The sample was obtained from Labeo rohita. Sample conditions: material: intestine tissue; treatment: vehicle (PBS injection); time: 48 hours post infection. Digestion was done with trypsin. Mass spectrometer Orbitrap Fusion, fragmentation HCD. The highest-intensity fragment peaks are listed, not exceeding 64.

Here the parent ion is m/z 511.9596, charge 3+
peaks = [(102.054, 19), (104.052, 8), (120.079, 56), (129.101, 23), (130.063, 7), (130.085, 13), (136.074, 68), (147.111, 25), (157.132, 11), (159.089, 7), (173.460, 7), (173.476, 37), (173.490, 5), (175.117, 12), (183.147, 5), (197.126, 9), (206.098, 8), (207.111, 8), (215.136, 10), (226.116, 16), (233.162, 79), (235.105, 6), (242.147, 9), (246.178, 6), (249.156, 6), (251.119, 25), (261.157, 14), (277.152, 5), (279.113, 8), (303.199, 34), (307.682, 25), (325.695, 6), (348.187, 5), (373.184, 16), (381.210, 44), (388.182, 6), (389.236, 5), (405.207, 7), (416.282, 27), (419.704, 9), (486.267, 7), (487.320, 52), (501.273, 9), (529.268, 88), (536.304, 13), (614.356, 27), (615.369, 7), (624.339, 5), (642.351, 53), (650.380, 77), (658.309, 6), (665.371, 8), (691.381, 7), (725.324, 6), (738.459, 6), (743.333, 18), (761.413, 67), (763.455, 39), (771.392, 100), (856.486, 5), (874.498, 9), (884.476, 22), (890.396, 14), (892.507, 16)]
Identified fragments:
mz,ion
147.111,y1
246.178,y2
303.199,y3
416.282,y4
487.320,y5
650.380,y6
325.695,y6(2+)
892.507,y8
529.268,b5
642.351,b6
771.392,b7
884.476,b8
129.101,y1-H2O
130.085,y1-NH3
874.498,y8-H2O
624.339,b6-H2O
501.273,a5
614.356,a6
856.486,a8
207.111,int YA-CO
235.105,int YA
242.147,int AIG
249.156,int LY-CO
277.152,int LY
348.187,int LYA
405.207,int YAIG
102.054,E immonium
136.074,Y immonium
Putative peptide: LRDSGIELYAIGVK
Estimated probability: 0.99
Other contenders: n/a
PTMs: none | Precursor mass error: +0.5 ppm | Intensity explained: 54% | Backbone bonds with an ion: 9 of 13